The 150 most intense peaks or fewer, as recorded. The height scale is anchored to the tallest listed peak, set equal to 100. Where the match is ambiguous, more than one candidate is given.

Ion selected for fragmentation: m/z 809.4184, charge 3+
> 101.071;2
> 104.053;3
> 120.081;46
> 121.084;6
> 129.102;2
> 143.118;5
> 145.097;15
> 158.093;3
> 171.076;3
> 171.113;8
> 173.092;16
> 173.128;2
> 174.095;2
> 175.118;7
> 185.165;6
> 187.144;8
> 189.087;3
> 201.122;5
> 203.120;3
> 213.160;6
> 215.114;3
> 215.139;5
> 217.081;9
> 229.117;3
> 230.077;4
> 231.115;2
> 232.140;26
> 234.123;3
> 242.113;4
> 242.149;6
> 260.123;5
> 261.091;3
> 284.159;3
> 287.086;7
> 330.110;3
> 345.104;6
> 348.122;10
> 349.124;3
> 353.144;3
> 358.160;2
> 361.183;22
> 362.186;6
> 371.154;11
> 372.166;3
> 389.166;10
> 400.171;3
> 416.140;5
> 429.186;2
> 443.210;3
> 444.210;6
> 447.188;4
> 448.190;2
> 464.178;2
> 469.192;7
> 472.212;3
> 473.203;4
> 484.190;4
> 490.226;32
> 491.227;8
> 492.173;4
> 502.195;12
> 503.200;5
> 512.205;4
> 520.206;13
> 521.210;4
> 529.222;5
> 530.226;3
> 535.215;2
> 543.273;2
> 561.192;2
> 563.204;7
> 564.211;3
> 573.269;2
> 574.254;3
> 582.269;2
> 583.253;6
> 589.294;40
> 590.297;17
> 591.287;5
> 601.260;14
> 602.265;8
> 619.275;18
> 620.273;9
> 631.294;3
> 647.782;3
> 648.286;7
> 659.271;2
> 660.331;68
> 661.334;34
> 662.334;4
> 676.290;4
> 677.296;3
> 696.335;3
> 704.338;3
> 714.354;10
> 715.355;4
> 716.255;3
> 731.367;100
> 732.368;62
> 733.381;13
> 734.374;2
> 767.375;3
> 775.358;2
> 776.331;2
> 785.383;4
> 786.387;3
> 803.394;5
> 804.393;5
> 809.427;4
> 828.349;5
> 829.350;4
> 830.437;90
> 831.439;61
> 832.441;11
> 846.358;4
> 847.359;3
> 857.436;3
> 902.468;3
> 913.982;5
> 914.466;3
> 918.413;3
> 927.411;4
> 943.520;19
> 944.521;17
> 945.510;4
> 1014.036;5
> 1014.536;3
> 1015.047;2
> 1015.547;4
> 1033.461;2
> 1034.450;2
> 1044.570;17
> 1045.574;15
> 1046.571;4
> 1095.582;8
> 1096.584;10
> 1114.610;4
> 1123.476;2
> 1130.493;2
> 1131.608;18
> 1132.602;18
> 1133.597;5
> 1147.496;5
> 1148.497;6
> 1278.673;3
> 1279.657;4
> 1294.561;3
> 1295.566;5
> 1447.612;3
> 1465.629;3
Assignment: [Formyl]-EEISLLEDLNQVIENRLENK
Reliability: 0.35
Neutral mass: 2425.233 Da
What each peak is: y7 = 902.468; y8 = 1015.547; y9 = 1114.610; y14++ = 857.436; y15++ = 913.982; y17++ = 1014.036; b2 = 287.086; b3 = 400.171; y1-H2O = 129.102; b4-H2O = 469.192; b5-H2O = 582.269; immonium Q = 101.071; y17++ iso1 = 1014.536

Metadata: In terms of species, the sample is from Mus musculus. Conditions of this sample: genotype: wild type; material: skeletal muscle; extract: integral membrane fraction (carbonate-extracted); time: adult. The digesting enzyme was trypsin.